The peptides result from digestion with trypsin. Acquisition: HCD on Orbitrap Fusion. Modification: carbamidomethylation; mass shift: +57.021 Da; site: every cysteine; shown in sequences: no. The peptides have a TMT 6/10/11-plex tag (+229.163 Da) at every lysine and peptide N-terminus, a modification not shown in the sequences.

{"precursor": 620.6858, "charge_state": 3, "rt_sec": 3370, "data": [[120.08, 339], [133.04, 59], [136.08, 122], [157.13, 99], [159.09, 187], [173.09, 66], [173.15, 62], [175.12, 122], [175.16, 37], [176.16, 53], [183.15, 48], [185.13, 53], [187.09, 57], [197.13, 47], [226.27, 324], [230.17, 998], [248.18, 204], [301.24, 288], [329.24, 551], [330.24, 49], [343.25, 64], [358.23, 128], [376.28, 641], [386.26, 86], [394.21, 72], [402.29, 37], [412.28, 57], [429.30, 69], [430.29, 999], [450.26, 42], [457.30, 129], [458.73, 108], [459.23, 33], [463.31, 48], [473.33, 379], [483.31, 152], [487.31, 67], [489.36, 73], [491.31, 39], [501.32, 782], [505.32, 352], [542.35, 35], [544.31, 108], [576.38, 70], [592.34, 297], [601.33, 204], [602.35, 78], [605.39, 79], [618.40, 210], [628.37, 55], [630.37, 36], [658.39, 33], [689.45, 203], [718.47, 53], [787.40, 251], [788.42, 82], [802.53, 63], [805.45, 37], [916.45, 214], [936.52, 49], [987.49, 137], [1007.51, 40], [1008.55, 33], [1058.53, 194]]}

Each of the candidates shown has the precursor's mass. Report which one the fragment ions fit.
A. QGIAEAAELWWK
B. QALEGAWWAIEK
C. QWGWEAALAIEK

C: QWGWEAALAIEK.

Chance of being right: 0.99
Identified fragments: 230.17 = intact tag, 376.28 = y1, 505.32 = y2, 787.40 = b4, 916.45 = b5, 618.40 = y3, 601.33 = b3, 689.45 = y4, 1058.53 = b7, 159.09 = imm. W, 987.49 = b6, 358.23 = b1, 544.31 = b2, 487.31 = y2-H2O, 802.53 = y5, 330.24 = a1, 630.37 = y9^2